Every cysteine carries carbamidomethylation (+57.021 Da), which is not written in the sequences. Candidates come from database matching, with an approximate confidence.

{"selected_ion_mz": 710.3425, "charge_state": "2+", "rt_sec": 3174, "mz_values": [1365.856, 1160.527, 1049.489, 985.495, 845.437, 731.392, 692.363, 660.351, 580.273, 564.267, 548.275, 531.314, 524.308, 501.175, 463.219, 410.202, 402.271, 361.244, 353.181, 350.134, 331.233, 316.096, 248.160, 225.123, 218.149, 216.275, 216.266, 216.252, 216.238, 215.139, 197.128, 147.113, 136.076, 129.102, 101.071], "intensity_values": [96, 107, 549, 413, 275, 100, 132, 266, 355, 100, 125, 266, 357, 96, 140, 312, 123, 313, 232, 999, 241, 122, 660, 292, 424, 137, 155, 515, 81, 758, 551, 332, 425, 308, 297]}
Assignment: EIQGM(+15.99)NAEEALAK
Confidence: very high, 99%
Close rivals: none
Modified residues: oxidation on M5; Chemical formula: C58H98N16O23S; Precursor error: -0.5 ppm; Share of listed intensity explained: 53%; Bonds covered: 9 of 12; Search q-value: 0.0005; Source protein: Large ribosomal subunit protein uL22 (rplV, B9L6M8); Observed mass: 1418.670 Da
Fragment ions: 215.14 -> a2 | 1049.49 -> y10 | 218.15 -> y2 | 985.50 -> y10-CH4SO | 580.27 -> y11-H2O²⁺ | 147.11 -> y1 | 410.20 -> b4-H2O | 129.10 -> y1-H2O | 101.07 -> imm Q | 225.12 -> b2-H2O | 845.44 -> y8 | 531.31 -> y5 | 660.35 -> y6 | 331.23 -> y3 | 353.18 -> b3-H2O | 402.27 -> y4 | 1160.53 -> y11-NH3 | 731.39 -> y7

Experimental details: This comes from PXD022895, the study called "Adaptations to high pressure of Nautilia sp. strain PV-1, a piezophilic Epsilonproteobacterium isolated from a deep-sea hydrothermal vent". The sample analysed here came from Nautilia sp. PV-1. Protein cleavage by trypsin. For these measurements the instrument was Q Exactive HF.